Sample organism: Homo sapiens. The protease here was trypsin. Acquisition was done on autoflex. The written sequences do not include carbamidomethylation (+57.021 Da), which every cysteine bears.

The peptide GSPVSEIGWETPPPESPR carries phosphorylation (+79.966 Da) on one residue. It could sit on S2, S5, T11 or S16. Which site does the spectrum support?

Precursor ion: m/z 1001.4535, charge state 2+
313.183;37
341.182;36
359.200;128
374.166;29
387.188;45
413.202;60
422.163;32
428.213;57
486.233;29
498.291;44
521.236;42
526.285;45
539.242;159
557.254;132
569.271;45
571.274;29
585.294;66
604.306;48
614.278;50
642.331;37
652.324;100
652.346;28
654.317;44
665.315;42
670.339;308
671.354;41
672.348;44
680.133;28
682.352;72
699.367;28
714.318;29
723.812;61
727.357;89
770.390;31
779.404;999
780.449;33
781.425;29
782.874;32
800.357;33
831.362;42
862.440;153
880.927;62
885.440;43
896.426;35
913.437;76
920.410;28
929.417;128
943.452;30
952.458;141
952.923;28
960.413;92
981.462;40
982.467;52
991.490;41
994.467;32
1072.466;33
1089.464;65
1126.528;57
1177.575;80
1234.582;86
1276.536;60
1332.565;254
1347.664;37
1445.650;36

On the basis of y3 at 359.200, y6 at 682.352 and y7 at 779.404, the site that fits is T11, not S16. On the basis of b6 at 557.254, b7 at 670.339 and y11 at 1332.565, the site that fits is T11, not S5. The site that agrees with b6 at 557.254, b7 at 670.339 and y11 at 1332.565 is T11 and not S2. With the modification at T11, the peptide reads GSPVSEIGWET[Phospho]PPPESPR.

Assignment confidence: almost certain
Marked peaks: y3 (359.20), y5 (585.29), y6 (682.35), y7 (779.40), y8 (960.41), y9 (1089.46), y11 (1332.57), y12 (1445.65), y14 2+ (831.36), y16 2+ (929.42), b4 (341.18), b5 (428.21), b6 (557.25), b7 (670.34), b8 (727.36), b9 (913.44), y6-NH3 (665.32), y8-H3PO4 (862.44), y9-H3PO4 (991.49), y10-H3PO4 (1177.58), y11-H3PO4 (1234.58), y12-H3PO4 (1347.66), y12-H2O 2+ (714.32), y16-H2O 2+ (920.41), b6-H2O (539.24), b7-H2O (652.32), a8 (699.37), a9 (885.44), prec-H3PO4 2+ (952.46), SEIG internal (387.19), PVSE internal (413.20), EIGW internal (486.23), PVSEI internal (526.29)